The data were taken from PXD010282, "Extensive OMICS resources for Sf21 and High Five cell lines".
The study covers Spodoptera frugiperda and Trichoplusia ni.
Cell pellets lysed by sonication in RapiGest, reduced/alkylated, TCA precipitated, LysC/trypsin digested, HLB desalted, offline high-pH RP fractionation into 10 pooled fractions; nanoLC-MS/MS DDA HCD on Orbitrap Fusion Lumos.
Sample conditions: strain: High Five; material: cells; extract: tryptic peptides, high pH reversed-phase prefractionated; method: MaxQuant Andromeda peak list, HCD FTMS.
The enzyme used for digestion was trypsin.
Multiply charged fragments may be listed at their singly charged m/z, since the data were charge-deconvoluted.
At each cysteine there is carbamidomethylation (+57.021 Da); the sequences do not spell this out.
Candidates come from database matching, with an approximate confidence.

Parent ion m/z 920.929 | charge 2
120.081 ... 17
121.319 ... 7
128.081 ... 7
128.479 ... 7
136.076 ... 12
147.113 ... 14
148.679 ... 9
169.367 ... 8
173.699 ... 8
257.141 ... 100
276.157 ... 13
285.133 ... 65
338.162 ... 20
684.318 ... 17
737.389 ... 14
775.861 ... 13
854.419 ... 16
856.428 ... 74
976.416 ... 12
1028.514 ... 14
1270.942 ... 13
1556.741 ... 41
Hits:
1. HFADNVEYQSGGFLEK [0.90]
Calculated mass: 1839.8428 Da | Bonds covered: 7 of 15 | Measured neutral mass: 1839.843 Da | Stretches of unproven order: H1-F2, A3-V6, S10-L14
Fragment assignments: 147.113 y1+, 276.157 y2+, 737.389 y7+, 1028.514 y9+, 1556.741 y14+, 285.133 b2+, 684.318 b6+, 976.416 b8+, 338.162 b3-H2O+, 257.141 a2+, 120.081 F immonium, 136.076 Y immonium